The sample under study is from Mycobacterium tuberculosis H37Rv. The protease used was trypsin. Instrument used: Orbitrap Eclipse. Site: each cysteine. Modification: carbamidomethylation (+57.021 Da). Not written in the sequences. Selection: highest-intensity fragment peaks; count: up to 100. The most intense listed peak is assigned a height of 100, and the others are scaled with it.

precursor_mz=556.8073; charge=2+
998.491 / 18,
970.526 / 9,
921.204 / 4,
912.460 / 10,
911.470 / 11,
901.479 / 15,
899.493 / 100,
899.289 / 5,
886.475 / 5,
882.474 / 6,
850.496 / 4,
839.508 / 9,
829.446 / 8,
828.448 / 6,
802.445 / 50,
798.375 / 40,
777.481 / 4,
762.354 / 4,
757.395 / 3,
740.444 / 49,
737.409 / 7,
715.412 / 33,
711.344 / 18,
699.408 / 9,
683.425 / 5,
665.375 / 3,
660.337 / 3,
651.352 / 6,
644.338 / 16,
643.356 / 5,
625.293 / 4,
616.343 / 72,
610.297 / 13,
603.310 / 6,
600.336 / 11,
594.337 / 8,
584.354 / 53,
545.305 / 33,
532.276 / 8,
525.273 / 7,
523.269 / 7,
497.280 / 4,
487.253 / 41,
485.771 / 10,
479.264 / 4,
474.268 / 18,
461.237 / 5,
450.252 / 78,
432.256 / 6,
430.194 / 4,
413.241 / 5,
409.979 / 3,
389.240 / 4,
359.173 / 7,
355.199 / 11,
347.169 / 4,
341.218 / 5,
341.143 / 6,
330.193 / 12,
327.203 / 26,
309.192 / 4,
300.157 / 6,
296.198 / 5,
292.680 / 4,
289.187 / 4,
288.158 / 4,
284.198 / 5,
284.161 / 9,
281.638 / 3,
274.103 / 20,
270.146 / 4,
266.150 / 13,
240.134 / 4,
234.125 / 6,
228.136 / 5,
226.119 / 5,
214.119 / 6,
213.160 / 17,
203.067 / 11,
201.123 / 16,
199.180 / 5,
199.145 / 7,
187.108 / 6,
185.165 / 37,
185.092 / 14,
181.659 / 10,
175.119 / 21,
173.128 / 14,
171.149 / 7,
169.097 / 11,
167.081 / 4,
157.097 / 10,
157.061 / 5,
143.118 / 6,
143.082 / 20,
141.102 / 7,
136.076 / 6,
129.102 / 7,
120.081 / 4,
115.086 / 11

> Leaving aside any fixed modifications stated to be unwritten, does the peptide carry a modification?
None to report.

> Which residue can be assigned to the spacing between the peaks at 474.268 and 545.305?
Peak-to-peak difference 71.037; matches alanine (A), residue mass 71.037.

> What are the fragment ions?
175.119 y1 +R
474.268 y4 +ALD
545.305 y5 +A
616.343 y6 +A
715.412 y7 +V
802.445 y8 +S
899.493 y9 +P
450.252 y9²⁺
970.526 y10 +A
485.771 y10²⁺
143.082 b2 +AA
214.119 b3 +A
882.474 y9-NH3
479.264 b6-H2O
115.086 a2
240.134 AAP internal
266.150 PSV-H2O internal
284.161 PSV internal
300.157 ALD internal
327.203 AAAL internal
355.199 APSV internal

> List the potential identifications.
  AAAPSVAAALDR, probability 99%
Further peaks fit a co-eluting peptide: VLAEVLPQDK (2+), giving b2 213.160, b3 284.198, b4 413.241, y4 487.253, y5 600.336, y6 699.408, y7 828.448